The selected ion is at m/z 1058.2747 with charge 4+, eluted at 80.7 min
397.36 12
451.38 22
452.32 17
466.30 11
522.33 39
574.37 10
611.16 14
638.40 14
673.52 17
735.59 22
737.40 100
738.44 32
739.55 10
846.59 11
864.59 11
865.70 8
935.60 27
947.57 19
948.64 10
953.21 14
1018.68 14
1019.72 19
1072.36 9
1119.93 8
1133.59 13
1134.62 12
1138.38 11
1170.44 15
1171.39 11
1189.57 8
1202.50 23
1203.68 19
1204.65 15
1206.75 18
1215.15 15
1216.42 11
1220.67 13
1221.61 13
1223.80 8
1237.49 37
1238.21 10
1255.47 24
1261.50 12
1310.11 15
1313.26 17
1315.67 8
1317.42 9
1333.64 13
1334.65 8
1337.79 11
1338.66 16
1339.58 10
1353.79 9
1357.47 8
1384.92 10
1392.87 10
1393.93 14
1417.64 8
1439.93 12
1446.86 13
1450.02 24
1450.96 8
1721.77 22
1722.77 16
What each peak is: 451.38 -> y1, 522.33 -> y2, 638.40 -> b3, 735.59 -> y4, 737.40 -> b4, 738.44 -> b4 isotope, 846.59 -> y5-H2O, 864.59 -> y5, 935.60 -> y6, 947.57 -> b6, 948.64 -> b6 isotope, 953.21 -> y14++, 1018.68 -> b7 or y7-H2O, 1119.93 -> y17++, 1133.59 -> b8, 1134.62 -> b8 isotope, 1170.44 -> y18++, 1206.75 -> y9, 1220.67 -> b9, 1255.47 -> y20++, 1315.67 -> b10-H2O, 1333.64 -> b10, 1334.65 -> b10 isotope, 1353.79 -> y10, 1392.87 -> y22++, 1446.86 -> b11, 1721.77 -> b13, 1722.77 -> b13 isotope
Candidate sequences:
  (+304.21)-M(+15.99)GEVPLADSILC(+57.02)DGLTDAFHNYHM(+15.99)GITAENVAK(+304.21) | 0.98
Monoisotopic mass: 4229.0693 Da
Bonds covered: 18 of 32
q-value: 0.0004

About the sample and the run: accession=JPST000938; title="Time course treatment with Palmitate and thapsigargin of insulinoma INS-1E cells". The analysed material came from Rattus rattus. The digesting enzyme was trypsin. Mass spectrometer LTQ Orbitrap Velos, fragmentation CID. Fragment masses are of low resolution, good to about 0.5 m/z.